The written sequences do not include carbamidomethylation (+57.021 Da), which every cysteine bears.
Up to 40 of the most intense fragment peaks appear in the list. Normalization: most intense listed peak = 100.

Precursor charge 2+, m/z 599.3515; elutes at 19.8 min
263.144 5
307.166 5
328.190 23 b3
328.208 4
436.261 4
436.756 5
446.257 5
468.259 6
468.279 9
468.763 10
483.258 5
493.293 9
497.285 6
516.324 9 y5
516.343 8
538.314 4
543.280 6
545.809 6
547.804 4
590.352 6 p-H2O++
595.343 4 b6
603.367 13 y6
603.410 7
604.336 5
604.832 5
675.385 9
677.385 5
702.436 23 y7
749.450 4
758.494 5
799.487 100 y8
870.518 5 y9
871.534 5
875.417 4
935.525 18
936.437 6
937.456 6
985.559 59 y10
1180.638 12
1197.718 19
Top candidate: LVDAPVSGGVKR (99%)
Modified residues: none
Calculated mass: 1196.6877 Da
Backbone bonds with an ion: 6 of 11
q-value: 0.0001

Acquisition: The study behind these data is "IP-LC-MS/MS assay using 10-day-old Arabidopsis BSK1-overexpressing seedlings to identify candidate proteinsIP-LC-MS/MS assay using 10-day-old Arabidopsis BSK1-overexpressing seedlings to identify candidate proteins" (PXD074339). Species: Arabidopsis thaliana. The peptides result from digestion with trypsin. Acquisition: CID on timsTOF Pro.